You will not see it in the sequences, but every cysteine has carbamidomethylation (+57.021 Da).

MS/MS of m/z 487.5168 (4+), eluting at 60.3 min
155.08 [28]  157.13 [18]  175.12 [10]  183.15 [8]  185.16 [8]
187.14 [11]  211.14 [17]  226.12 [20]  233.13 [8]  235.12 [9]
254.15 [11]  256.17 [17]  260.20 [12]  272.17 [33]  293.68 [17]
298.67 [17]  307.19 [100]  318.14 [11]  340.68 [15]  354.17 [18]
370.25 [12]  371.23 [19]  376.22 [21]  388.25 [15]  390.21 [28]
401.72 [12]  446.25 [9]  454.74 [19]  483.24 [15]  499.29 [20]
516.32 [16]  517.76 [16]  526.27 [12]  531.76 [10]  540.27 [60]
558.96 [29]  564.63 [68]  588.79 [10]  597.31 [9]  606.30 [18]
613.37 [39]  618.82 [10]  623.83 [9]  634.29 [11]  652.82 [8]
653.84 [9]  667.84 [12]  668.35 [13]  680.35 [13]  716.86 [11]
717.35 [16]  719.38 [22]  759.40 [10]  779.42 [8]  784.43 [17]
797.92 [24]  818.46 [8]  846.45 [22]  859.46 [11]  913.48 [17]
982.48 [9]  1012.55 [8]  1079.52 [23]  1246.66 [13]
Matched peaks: 260.20: y2 +IK | 388.25: y3 +Q | 516.32: y4 +Q | 613.37: y5 +P | 307.19: y5^2+ | 784.43: y7 +GN | 913.48: y8 +E | 1012.55: y9 +V | 1246.66: y11 +PH | 623.83: y11^2+ | 797.92: y14^2+ +GYK | 846.45: y15^2+ +P | 564.63: y15^3+ | 256.17: b3 +AAL | 667.84: b13^2+ | 370.25: y3-H2O | 371.23: y3-NH3 | 499.29: y4-NH3 | 298.67: y5-NH3^2+ | 318.14: internal PGY | 354.17: internal PQQ | 634.29: internal PHVEGN | 680.35: internal PGYKPH | 668.35: b13^2+ 13C
Call: AALPGYKPHVEGNPQQIK
Confidence in the match: almost certain
Mods: none; Monoisotopic mass: 1946.0374 Da; Error: +0.4 ppm; Intensity explained: 46%; Source protein: Acetolactate synthase (ilvB, O66759); Position in protein: 182-199; Taxon: Aquifex aeolicus; Neutral mass: 1946.038 Da; Order not fixed by the main ion series: A1-L3, G5-K7, P8-H9, G12-N13, I17-K18
Likely also present: GPVICSLAR (2+, m/z 486.77): 155.08: b2 | 175.12: y1 | 254.15: b3 | 606.30: y5 | 719.38: y6 | 818.46: y7

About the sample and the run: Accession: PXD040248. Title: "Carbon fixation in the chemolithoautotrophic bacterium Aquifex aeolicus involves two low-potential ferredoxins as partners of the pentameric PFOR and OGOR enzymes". The sample is from Aquifex aeolicus. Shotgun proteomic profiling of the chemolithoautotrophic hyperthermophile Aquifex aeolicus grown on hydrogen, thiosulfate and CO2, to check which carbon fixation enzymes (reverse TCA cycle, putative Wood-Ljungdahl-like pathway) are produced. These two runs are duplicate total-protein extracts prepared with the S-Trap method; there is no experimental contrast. Recorded for this sample: strain: VF5; material: cells; medium: SME mineral medium with H2/CO2 and thiosulfate; time: late exponential phase; extract: soluble fraction. Proteolysis was carried out with trypsin. Spectra from Q Exactive, fragmentation method HCD.